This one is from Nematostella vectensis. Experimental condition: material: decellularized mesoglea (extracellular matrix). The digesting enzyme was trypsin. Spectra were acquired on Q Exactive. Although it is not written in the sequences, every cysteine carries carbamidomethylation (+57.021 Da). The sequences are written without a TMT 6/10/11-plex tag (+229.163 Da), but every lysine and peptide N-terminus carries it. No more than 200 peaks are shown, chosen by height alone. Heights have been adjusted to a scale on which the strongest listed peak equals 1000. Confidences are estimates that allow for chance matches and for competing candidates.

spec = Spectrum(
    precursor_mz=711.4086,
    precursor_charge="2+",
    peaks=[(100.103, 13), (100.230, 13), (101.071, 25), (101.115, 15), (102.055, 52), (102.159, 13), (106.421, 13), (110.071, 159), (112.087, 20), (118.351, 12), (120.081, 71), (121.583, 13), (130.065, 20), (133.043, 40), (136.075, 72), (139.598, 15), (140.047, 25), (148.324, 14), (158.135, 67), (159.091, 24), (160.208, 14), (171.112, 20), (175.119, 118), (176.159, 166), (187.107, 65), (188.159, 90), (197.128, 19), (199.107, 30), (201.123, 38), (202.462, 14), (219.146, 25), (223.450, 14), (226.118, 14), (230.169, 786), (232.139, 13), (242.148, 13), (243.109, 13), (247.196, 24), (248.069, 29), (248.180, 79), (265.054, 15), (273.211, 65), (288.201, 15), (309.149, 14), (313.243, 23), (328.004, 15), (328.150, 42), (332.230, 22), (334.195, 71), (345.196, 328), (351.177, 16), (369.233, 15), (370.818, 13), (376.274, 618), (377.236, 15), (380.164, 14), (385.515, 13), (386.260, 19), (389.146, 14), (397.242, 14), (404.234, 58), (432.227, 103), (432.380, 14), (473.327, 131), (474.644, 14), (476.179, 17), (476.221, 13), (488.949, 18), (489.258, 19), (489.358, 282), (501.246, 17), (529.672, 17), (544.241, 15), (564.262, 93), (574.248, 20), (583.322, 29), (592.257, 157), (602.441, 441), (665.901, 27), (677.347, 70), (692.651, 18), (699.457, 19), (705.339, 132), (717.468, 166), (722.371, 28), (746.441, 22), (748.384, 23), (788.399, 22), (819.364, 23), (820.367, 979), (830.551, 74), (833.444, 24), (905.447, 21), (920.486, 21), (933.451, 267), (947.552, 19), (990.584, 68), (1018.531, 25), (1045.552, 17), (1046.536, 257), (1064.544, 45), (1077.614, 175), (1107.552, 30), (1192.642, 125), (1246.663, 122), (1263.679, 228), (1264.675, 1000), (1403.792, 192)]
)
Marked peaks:
376.27: y1 +K
489.36: y2 +L
602.44: y3 +I
717.47: y4 +D
830.55: y5 +L
990.58: y6 +C
1077.61: y7 +S
345.20: b1 +D
432.23: b2 +S
592.26: b3 +C
705.34: b4 +L
820.37: b5 +D
933.45: b6 +I
1046.54: b7 +L
699.46: y4-H2O
574.25: b3-H2O
404.23: a2
564.26: a3
677.35: a4
248.07: internal SC
389.15: internal CLD
476.18: internal SCLD
133.04: imm(C(cam))
230.17: whole tag
Interpretation: DSCLDILK [firm, 99%]
Formula: C56[13C]8H110N12[15N]2O19S | Theoretical neutral mass: 1420.8001 Da | Precursor error: +1.8 ppm | Backbone bonds with an ion: 7 of 7 | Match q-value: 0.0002 | Protein match: Deoxyhypusine hydroxylase (NEMVEDRAFT_v1g167688, A7S8F4) | Species: Nematostella vectensis